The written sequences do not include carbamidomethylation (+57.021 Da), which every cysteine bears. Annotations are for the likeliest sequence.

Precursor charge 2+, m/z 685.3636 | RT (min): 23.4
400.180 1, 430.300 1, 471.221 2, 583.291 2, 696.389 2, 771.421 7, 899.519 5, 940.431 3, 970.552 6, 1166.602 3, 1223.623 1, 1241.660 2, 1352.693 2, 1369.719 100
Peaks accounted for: 1369.719 = prec | 771.421 = y7 | 970.552 = y9 | 899.519 = y8 | 940.431 = b9 | 1166.602 = b11 | 471.221 = b5 | 1223.623 = b12 | 430.300 = y4 | 400.180 = b4
Candidate: DGNLAKPEDLIGK - confident, 99%
Modifications: none | Precursor mass error: -8.9 ppm | Bond coverage: 6 of 12 | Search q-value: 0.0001 | From protein: ATP phosphoribosyltransferase (PDIGIT_LOCUS14920, A0A9W4XV10) | Location: 116-128 | Precursor neutral mass: 1368.713 Da | Residues whose order the peaks leave open: D1-L4, P7-D9

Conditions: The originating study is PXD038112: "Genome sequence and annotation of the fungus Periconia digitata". Taxon: Periconia digitata. The protein sample was treated with trypsin for digestion. Mass spectrometer: timsTOF Pro.